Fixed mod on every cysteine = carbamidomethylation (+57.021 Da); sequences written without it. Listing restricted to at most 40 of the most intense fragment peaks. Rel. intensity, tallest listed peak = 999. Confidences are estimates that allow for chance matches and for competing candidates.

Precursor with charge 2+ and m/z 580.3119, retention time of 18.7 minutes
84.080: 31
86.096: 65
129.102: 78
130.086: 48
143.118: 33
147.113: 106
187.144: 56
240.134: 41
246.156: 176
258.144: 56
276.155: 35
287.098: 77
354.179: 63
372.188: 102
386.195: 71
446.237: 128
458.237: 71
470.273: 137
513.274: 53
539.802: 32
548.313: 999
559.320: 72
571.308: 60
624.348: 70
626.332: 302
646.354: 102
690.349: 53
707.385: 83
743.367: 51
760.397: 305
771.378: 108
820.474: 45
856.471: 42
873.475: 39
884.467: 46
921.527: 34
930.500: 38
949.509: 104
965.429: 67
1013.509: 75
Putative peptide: RALEPGM(+15.99)LEK [99%]
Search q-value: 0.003 | From protein: Rhoptry protein, putative (TGME49_315210, S8G2G8) | Protein positions: 65-74 | Measured neutral mass: 1158.609 Da
Matched peaks:
mz,ion
147.113,y1
276.155,y2
690.349,y6
470.273,b4
624.348,b6
771.378,b7
386.195,b7^2
884.467,b8
1013.509,b9
129.102,y1-H2O
130.086,y1-NH3
258.144,y2-H2O
707.385,b7-CH4SO
820.474,b8-CH4SO
949.509,b9-CH4SO
856.471,a8
548.313,parent-CH4SO^2
571.308,parent-H2O^2
84.080,immonium K-NH3
86.096,immonium L/I

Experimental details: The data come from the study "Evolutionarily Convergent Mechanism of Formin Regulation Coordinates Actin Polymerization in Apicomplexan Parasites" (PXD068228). Origin (species): Toxoplasma gondii ME49. The sample: strain: ME49; extract: in-gel tryptic digest. The enzyme used for digestion was trypsin. The spectra were recorded on Orbitrap Eclipse.